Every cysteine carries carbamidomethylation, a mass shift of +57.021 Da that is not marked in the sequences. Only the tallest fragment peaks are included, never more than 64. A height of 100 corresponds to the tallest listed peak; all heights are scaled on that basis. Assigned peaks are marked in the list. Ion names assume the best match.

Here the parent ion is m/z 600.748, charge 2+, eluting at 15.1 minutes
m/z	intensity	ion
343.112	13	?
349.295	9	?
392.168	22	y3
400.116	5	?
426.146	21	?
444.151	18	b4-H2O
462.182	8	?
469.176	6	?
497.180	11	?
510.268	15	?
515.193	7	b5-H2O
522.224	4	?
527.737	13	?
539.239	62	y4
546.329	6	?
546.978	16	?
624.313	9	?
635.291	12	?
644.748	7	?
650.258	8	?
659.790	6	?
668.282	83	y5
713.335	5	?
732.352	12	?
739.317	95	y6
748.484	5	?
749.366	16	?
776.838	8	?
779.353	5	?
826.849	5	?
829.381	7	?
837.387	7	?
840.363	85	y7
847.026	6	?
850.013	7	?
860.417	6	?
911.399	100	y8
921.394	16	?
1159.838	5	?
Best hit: ECATAEFGCR [0.99]
Modified residues: only the fixed ones
Formula: C47H73N15O18S2
Calculated mass: 1199.4699 Da
Share of listed intensity explained: 63%
Backbone bonds with an ion: 6 of 9
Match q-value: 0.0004
Residues the ladder does not order: E1-C2, G8-R10

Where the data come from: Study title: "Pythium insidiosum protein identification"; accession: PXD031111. The sample was obtained from Pythium sp. PV So7. Sample details: strain: Pi-S; material: cell-free culture filtrate; medium: Sabouraud dextrose broth; time: 7 days; treatment: 37 °C (body temperature). Digestion: trypsin. The peptides were measured on Bruker Daltonics micrOTOF series.